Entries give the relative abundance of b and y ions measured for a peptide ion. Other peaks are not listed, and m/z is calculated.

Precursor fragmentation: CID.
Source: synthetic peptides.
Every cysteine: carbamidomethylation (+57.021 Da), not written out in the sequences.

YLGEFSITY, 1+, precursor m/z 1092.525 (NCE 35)
334.176 11 b(3)
396.213 1 y(3)
463.219 15 b(4)
483.245 3 y(4)
610.287 31 b(5)
630.313 13 y(5)
697.319 29 b(6)
759.356 2 y(6)
810.403 100 b(7)
816.377 10 y(7)
911.451 60 b(8)
929.461 3 y(8)

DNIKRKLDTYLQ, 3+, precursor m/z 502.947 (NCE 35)
147.076 4 y(1)
230.077 2 b(2)
236.132 1 b(4)^2
260.160 4 y(2)
314.182 1 b(5)^2
343.161 1 b(3)
378.230 1 b(6)^2
423.224 1 y(3)
471.256 2 b(4)
524.271 1 y(4)
582.840 3 y(9)^2
624.341 20 b(10)^2
627.357 1 b(5)
639.298 6 y(5)
639.382 6 y(10)^2
680.883 100 b(11)^2
696.404 1 y(11)^2
752.383 1 y(6)
755.452 1 b(6)
868.536 1 b(7)
983.563 1 b(8)
1084.611 1 b(9)
1247.674 1 b(10)

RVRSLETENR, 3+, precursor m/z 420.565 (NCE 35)
145.085 1 y(2)^2
175.119 24 y(1)
206.643 5 b(3)^2
209.606 1 y(3)^2
250.159 6 b(4)^2
256.177 2 b(2)
260.130 1 y(4)^2
289.162 42 y(2)
306.701 5 b(5)^2
371.222 20 b(6)^2
412.278 100 b(3)
486.267 81 b(8)^2
519.252 21 y(4)
543.289 20 b(9)^2
552.294 19 y(9)^2
612.394 2 b(5)
648.295 5 y(5)
741.437 2 b(6)
761.379 4 y(6)
848.411 3 y(7)

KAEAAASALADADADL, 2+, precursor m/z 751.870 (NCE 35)
247.129 4 y(2)
318.166 3 y(3)
329.182 3 b(3)
400.219 5 b(4)
407.227 1 b(9)^2
433.193 4 y(4)
471.256 9 b(5)
500.259 5 b(11)^2
504.230 5 y(5)
535.777 3 b(12)^2
542.293 14 b(6)
593.291 20 b(13)^2
619.257 15 y(6)
628.810 22 b(14)^2
629.325 22 b(7)
686.323 100 b(15)^2
690.294 37 y(7)
700.362 22 b(8)
803.378 12 y(8)
813.446 41 b(9)
874.415 6 y(9)
884.484 25 b(10)
961.447 11 y(10)
999.511 9 b(11)
1032.484 7 y(11)
1070.548 11 b(12)
1103.521 5 y(12)
1174.559 2 y(13)
1185.575 7 b(13)
1256.612 10 b(14)
1303.601 1 y(14)
1371.639 1 b(15)
1374.638 1 y(15)

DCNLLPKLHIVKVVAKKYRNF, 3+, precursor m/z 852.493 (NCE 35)
276.065 5 b(2)
280.129 1 y(2)
300.150 1 y(4)^2
364.198 1 y(5)^2
390.108 7 b(3)
421.215 1 b(7)^2
428.245 1 y(6)^2
436.230 1 y(3)
503.192 11 b(4)
513.298 1 y(8)^2
546.287 3 b(9)^2
562.832 2 y(9)^2
599.294 11 y(4)
602.829 2 b(10)^2
616.276 6 b(5)
626.880 3 y(10)^2
652.363 4 b(11)^2
676.414 3 y(11)^2
713.329 2 b(6)
716.411 3 b(12)^2
727.389 11 y(5)
732.956 3 y(12)^2
765.945 8 b(13)^2
801.486 7 y(13)^2
815.479 11 b(14)^2
841.424 4 b(7)
855.484 1 y(6)
858.028 2 y(14)^2
922.075 3 y(15)^2
926.521 10 y(7)
954.508 5 b(8)
970.601 100 y(16)^2
1025.589 8 y(8)
1027.143 15 y(17)^2
1060.624 2 b(18)^2
1083.686 8 y(18)^2
1091.567 2 b(9)
1124.657 5 y(9)
1138.675 5 b(19)^2
1140.707 6 y(19)^2
1195.696 2 b(20)^2
1204.651 2 b(10)
1220.722 4 y(20)^2
1252.752 2 y(10)
1303.719 2 b(11)
1351.821 2 y(11)
1431.814 1 b(12)
1464.905 1 y(12)
1530.882 1 b(13)
1601.964 1 y(13)
1629.951 1 b(14)
1715.048 1 y(14)
1829.083 1 b(16)

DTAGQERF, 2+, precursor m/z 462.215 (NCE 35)
166.086 12 y(1)
217.082 32 b(2)
288.119 6 b(3)
290.148 3 y(4)^2
318.659 2 y(5)^2
322.187 14 y(2)
345.140 13 b(4)
354.177 38 y(6)^2
379.675 13 b(7)^2
404.701 9 y(7)^2
451.230 34 y(3)
473.199 8 b(5)
579.289 22 y(4)
602.242 6 b(6)
636.310 93 y(5)
707.347 100 y(6)
758.343 22 b(7)
808.395 1 y(7)

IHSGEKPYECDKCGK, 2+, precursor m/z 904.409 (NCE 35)
251.150 2 b(2)
338.182 6 b(3)
364.165 28 y(3)
375.201 1 b(7)^2
395.204 1 b(4)
492.260 32 y(4)
521.254 5 b(9)^2
524.246 35 b(5)
607.287 7 y(5)
652.341 23 b(6)
749.394 6 b(7)
767.317 26 y(6)
779.337 73 y(13)^2
831.356 7 b(14)^2
847.867 29 y(14)^2
896.360 38 y(7)
912.457 2 b(8)
1041.500 16 b(9)
1059.423 3 y(8)
1156.476 100 y(9)
1284.571 28 y(10)
1316.558 30 b(11)
1413.614 3 y(11)
1444.653 20 b(12)
1470.635 10 y(12)
1557.667 26 y(13)
1604.683 3 b(13)

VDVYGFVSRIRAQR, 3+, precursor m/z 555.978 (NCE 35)
175.119 8 y(1)
215.103 13 b(2)
303.178 2 y(2)
314.171 16 b(3)
322.204 6 y(5)^2
374.215 8 y(3)
400.254 6 y(6)^2
477.234 7 b(4)
493.304 6 y(8)^2
512.267 8 b(9)^2
530.316 9 y(4)
534.256 13 b(5)
566.839 7 y(9)^2
595.349 92 y(10)^2
643.400 6 y(5)
646.859 23 b(11)^2
676.881 100 y(11)^2
681.324 3 b(6)
682.378 6 b(12)^2
726.415 75 y(12)^2
746.407 26 b(13)^2
780.393 2 b(7)
783.929 88 y(13)^2
799.501 1 y(6)
867.425 3 b(8)
886.533 1 y(7)
985.601 1 y(8)
1023.526 1 b(9)
1136.610 1 b(10)

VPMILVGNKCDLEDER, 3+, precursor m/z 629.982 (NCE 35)
197.128 2 b(2)
210.098 1 y(3)^2
274.619 1 y(4)^2
304.162 43 y(2)
328.169 4 b(3)
331.161 1 y(5)^2
419.188 5 y(3)
441.253 11 b(4)
468.690 6 y(7)^2
476.786 1 b(9)^2
532.737 3 y(8)^2
548.231 13 y(4)
554.337 21 b(5)
556.801 4 b(10)^2
589.759 7 y(9)^2
614.315 9 b(11)^2
618.270 31 y(10)^2
653.405 13 b(6)
661.315 11 y(5)
667.804 56 y(11)^2
670.857 5 b(12)^2
710.427 2 b(7)
724.346 96 y(12)^2
735.378 5 b(13)^2
776.342 8 y(6)
780.888 63 y(13)^2
792.892 56 b(14)^2
824.470 2 b(8)
846.408 100 y(14)^2
857.413 2 b(15)^2
894.935 52 y(15)^2
936.373 8 y(7)
952.565 3 b(9)
1064.468 1 y(8)
1112.595 1 b(10)
1178.511 1 y(9)
1227.622 1 b(11)
1235.532 1 y(10)
1334.600 1 y(11)
1340.707 1 b(12)

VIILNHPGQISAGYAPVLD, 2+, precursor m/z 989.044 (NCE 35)
326.244 1 b(3)
346.197 1 y(3)
439.328 1 b(4)
443.250 43 y(4)
514.287 16 y(5)
543.327 1 b(10)^2
553.371 1 b(5)
622.362 1 b(12)^2
650.872 1 b(13)^2
677.350 2 y(6)
690.430 5 b(6)
732.404 4 b(14)^2
734.372 4 y(7)
767.922 18 b(15)^2
787.482 2 b(7)
805.409 5 y(8)
816.449 13 b(16)^2
826.426 5 y(16)^2
844.504 2 b(8)
865.983 59 b(17)^2
882.968 5 y(17)^2
892.441 13 y(9)
922.525 32 b(18)^2
939.510 3 y(18)^2
972.562 8 b(9)
1005.525 3 y(10)
1085.647 19 b(10)
1133.584 1 y(11)
1172.679 8 b(11)
1190.605 1 y(12)
1243.716 16 b(12)
1287.658 5 y(13)
1300.737 5 b(13)
1424.717 2 y(14)
1463.801 35 b(14)
1534.838 100 b(15)
1538.760 2 y(15)
1631.890 1 b(16)
1651.844 1 y(16)
1730.959 1 b(17)
1764.928 1 y(17)
1844.043 1 b(18)

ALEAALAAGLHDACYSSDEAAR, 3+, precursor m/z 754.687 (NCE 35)
246.156 8 y(2)
314.171 10 b(3)
317.193 2 y(3)
368.167 3 y(7)^2
385.208 10 b(4)
446.236 8 y(4)
449.699 5 y(8)^2
456.245 8 b(5)
561.263 12 y(5)
565.233 9 y(10)^2
567.301 13 b(12)^2
569.329 1 b(6)
602.820 16 b(13)^2
640.366 40 b(7)
648.295 48 y(6)
682.835 54 b(14)^2
691.276 29 y(12)^2
711.404 44 b(8)
735.327 100 y(7)
747.818 10 y(13)^2
764.367 12 b(15)^2
768.425 12 b(9)
776.328 23 y(14)^2
811.847 40 y(15)^2
847.365 48 y(16)^2
851.399 13 b(17)^2
881.509 24 b(10)
898.390 27 y(8)
903.907 44 y(17)^2
939.426 19 y(18)^2
973.433 31 b(19)^2
974.945 36 y(19)^2
1018.568 18 b(11)
1039.466 28 y(20)^2
1044.471 7 b(21)^2
1058.421 10 y(9)
1096.008 10 y(21)^2
1129.458 4 y(10)
1133.595 8 b(12)
1204.632 8 b(13)
1244.485 4 y(11)
1364.663 5 b(14)
1381.544 1 y(12)
1527.726 1 b(15)
1614.758 2 b(16)

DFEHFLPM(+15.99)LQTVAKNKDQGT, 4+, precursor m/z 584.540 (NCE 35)
263.103 1 b(2)
264.140 1 y(7)^3
265.106 1 b(4)^2
287.819 1 y(8)^3
305.146 1 y(3)
320.842 1 y(9)^3
354.524 1 y(10)^3
392.145 1 b(3)
395.182 7 b(6)^2
397.211 2 y(11)^3
420.173 1 y(4)
431.225 1 y(8)^2
434.905 1 y(12)^3
443.708 7 b(7)^2
516.268 100 y(14)^3
517.226 22 b(8)^2
529.204 4 b(4)
531.283 9 y(10)^2
548.267 5 y(5)
553.963 12 y(15)^3
558.617 9 b(14)^3
573.768 8 b(9)^2
595.312 4 y(11)^2
602.985 1 y(16)^3
637.797 1 b(10)^2
639.329 1 b(16)^3
648.672 2 y(17)^3
651.854 12 y(12)^2
662.310 2 y(6)
676.273 5 b(5)
677.672 3 b(17)^3
691.686 9 y(18)^3
720.358 1 b(18)^3
725.372 8 y(13)^2
739.365 8 b(19)^3
740.709 5 y(19)^3
773.898 40 y(14)^2
789.357 28 b(6)
790.405 15 y(7)
830.440 1 y(15)^2
837.421 1 b(14)^2
861.442 1 y(8)
886.409 1 b(7)
894.443 1 b(15)^2
958.490 1 b(16)^2
960.511 1 y(9)
972.504 1 y(17)^2
1033.445 2 b(8)
1037.025 1 y(18)^2
1061.559 1 y(10)
1146.529 1 b(9)

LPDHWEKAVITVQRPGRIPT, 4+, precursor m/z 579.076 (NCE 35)
211.144 2 b(2)
217.118 3 y(2)
232.119 1 b(4)^2
266.164 1 y(7)^3
272.166 1 y(5)^2
320.692 1 y(6)^2
325.158 2 b(5)^2
326.171 5 b(3)
326.500 5 b(8)^3
330.202 1 y(3)
341.873 1 y(9)^3
375.556 2 y(10)^3
397.217 4 b(10)^3
398.743 2 y(7)^2
413.251 3 y(11)^3
430.900 2 b(11)^3
446.273 2 y(12)^3
453.727 12 b(7)^2
463.230 11 b(4)
463.922 4 b(12)^3
486.303 2 y(4)
489.246 19 b(8)^2
506.609 11 b(13)^3
512.307 29 y(9)^2
512.651 29 y(14)^3
538.780 34 b(9)^2
543.325 15 y(5)
555.665 7 y(15)^3
558.642 18 b(14)^3
562.830 67 y(10)^2
595.322 6 b(10)^2
617.691 11 y(16)^3
619.372 100 y(11)^2
640.378 5 y(6)
645.846 3 b(11)^2
649.309 6 b(5)
663.378 54 y(17)^3
668.907 31 y(12)^2
695.380 2 b(12)^2
699.729 5 b(18)^3
701.720 29 y(18)^3
704.425 57 y(13)^2
732.080 9 b(19)^3
759.409 16 b(13)^2
768.473 9 y(14)^2
778.352 11 b(6)
796.479 2 y(7)
832.994 7 y(15)^2
837.460 1 b(14)^2
906.447 7 b(7)
914.497 1 b(16)^2
924.537 2 y(8)
926.034 7 y(16)^2
977.484 2 b(8)
992.547 1 b(17)^2
994.563 1 y(17)^2
1023.606 1 y(9)
1076.552 1 b(9)
1097.616 1 b(19)^2
1124.653 1 y(10)
1189.636 1 b(10)
1290.684 1 b(11)
1407.843 1 y(13)

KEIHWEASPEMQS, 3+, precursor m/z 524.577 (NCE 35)
186.118 1 b(3)^2
234.108 7 y(2)
254.648 1 b(4)^2
258.145 1 b(2)
365.149 3 y(3)
371.229 2 b(3)
412.208 6 b(6)^2
447.727 23 b(7)^2
491.243 11 b(8)^2
494.192 3 y(4)
508.288 4 b(4)
539.769 1 b(9)^2
591.244 2 y(5)
604.291 73 b(10)^2
657.793 3 y(11)^2
669.811 100 b(11)^2
678.276 4 y(6)
694.367 1 b(5)
722.314 4 y(12)^2
733.840 95 b(12)^2
823.410 1 b(6)
878.356 1 y(8)
894.447 1 b(7)
981.479 1 b(8)
1078.532 1 b(9)